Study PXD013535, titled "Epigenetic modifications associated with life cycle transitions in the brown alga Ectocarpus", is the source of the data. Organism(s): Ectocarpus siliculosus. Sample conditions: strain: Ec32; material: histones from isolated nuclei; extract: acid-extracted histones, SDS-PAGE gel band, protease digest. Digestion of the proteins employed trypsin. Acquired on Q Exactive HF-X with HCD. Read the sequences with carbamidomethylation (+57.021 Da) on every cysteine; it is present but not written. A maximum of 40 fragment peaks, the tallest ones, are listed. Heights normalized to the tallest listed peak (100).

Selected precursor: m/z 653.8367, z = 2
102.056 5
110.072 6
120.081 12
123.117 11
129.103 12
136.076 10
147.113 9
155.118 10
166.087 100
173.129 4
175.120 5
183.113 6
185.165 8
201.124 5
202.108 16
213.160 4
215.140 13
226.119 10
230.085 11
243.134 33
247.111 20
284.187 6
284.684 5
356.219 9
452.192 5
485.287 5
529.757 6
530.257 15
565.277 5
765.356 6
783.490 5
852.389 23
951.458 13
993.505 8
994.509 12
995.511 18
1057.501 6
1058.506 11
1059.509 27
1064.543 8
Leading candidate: LEIVSAELGGM[Dioxidation]R
Estimated probability: 85%
Modifications: dioxidation on M11; Monoisotopic mass: 1305.6599 Da; Error: -0.8 ppm; Backbone bonds with an ion: 7 of 11; From protein: NAD(P)-binding domain-containing protein (Esi_0120_0054, D7FIH3); Residues: 635-646; Residues the ladder does not order: L1-E2, A6-E7, G9-M11
Interpreted peaks: Imm-E 102.056, y1 175.120, a2 215.140, b2 243.134, b3 356.219, y4 452.192, y5 565.277, y7 765.356, y8 852.389, y9 951.458, y10 1064.543